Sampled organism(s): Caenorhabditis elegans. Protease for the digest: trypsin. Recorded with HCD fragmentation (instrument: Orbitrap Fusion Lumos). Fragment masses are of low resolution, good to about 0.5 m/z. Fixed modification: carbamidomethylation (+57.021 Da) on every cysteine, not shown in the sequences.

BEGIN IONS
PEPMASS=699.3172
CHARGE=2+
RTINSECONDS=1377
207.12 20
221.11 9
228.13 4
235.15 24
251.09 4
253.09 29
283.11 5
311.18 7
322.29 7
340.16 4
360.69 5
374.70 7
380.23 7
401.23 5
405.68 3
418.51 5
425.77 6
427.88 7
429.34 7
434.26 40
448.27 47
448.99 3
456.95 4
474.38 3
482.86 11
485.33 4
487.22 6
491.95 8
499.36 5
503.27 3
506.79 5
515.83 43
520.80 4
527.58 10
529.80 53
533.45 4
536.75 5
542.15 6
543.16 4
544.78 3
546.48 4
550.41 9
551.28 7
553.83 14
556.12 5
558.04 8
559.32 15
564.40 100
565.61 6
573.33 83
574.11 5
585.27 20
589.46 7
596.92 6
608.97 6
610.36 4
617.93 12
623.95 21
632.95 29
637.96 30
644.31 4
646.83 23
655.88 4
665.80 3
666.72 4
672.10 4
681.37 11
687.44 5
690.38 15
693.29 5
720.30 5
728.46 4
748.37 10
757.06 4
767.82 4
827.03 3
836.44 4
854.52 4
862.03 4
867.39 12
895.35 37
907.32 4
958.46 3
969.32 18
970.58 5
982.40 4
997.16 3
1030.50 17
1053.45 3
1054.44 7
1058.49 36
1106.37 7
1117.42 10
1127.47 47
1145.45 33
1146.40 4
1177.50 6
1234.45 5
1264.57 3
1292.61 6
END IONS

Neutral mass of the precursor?
1396.620 Da, calculated as (m/z − 1.00728) × 2.

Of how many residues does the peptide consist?
Its length is 11 residues.

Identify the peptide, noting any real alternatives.
YGAHRYFYSFS [99%]

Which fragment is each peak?
221.11 b2, 235.15 y2-H2O, 253.09 y2, 340.16 y3, 401.23 a4, 448.27 b7(2+), 503.27 y4, 529.80 b8(2+), 553.83 y8(2+), 573.33 b9(2+), 585.27 b5, 617.93 y10(2+), 646.83 b10(2+), 690.38 p-H2O(2+), 720.30 a6, 748.37 b6, 867.39 a7, 895.35 b7, 969.32 y7, 1058.49 b8, 1106.37 y8, 1127.47 b9-H2O, 1145.45 b9, 1146.40 b9 13C, 1177.50 y9, 1234.45 y10, 1264.57 a10, 1292.61 b10

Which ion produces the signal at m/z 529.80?
Peak m/z 529.80 -> b8(2+): the first 8 residues (YGAHRYFY), charge 2+.

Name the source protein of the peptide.
Uncharacterized protein (tag-18, Q22508), residues 191 to 201.

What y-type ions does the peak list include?
y2, y3, y4, y7, y8, y9 and y10.